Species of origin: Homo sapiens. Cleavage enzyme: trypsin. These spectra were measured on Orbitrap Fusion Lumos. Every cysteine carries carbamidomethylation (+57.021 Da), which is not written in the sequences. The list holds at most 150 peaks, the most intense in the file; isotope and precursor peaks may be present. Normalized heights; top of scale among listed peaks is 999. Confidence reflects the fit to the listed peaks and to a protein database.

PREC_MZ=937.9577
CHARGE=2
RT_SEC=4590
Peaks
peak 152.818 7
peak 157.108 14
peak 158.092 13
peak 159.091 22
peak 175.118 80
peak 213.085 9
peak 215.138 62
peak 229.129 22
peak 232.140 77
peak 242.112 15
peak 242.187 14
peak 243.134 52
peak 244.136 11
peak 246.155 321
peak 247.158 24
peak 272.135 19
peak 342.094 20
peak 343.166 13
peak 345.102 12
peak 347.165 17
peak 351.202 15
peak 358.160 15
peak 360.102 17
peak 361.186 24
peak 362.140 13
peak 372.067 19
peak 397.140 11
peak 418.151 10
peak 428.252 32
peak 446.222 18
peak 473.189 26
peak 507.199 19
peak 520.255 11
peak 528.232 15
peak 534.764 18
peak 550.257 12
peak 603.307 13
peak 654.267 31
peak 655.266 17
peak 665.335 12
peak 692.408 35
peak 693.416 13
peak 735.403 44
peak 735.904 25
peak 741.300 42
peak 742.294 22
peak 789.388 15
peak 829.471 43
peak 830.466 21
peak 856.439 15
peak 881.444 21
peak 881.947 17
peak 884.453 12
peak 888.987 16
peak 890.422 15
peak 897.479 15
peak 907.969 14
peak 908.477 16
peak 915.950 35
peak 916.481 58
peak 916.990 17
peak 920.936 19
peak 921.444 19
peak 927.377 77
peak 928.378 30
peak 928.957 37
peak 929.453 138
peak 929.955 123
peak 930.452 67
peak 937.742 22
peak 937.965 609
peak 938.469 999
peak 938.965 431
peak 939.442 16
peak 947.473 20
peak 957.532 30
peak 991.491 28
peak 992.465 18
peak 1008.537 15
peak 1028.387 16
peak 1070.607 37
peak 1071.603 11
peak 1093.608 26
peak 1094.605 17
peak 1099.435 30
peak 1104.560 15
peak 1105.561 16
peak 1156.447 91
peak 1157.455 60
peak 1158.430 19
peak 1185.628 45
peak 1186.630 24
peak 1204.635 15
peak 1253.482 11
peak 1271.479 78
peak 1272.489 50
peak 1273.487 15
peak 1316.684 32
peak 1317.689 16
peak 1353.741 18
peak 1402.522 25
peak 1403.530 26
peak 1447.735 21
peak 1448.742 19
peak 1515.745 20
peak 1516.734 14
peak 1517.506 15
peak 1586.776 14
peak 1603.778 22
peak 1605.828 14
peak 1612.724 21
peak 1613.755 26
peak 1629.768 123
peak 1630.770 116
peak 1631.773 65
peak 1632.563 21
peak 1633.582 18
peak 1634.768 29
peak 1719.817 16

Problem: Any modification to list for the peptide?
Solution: No, there is none to report.

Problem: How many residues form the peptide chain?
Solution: Residues: 15.

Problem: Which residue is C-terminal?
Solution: R = arginine.

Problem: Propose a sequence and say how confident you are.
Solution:
  RDTFNHLTTWLEDAR - very high, 99%

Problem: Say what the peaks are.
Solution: 175.12 y1, 246.16 y2, 361.19 y3, 603.31 y5, 789.39 y6, 890.42 y7, 991.49 y8, 1104.56 y9, 1603.78 y13, 272.14 b2, 520.26 b4, 884.45 b7, 1629.77 b13, 157.11 y1-H2O, 158.09 y1-NH3, 229.13 y2-NH3, 343.17 y3-H2O, 473.19 y4-NH3, 1586.78 y13-NH3, 534.76 b9-H2O++, 1612.72 b13-NH3, 856.44 a7, 928.96 p-H2O++, 929.45 p-NH3++, 937.97 p++, 159.09 imm W, 247.16 y2 isotope, 929.96 p-NH3++ isotope, 930.45 p-NH3++ 2nd isotope, 938.47 p++ isotope, 938.97 p++ 2nd isotope, 1105.56 y9 isotope, 1630.77 b13 isotope, 1631.77 b13 2nd isotope
Another precursor seems to contribute: IEDDMDGGDWSFCDGR [z=2] - 232.14 y2, 243.13 b2, 347.17 y3, 358.16 b3, 507.20 y4, 654.27 y5, 741.30 y6, 927.38 y7, 1156.45 y10, 1271.48 y11, 1632.56 y14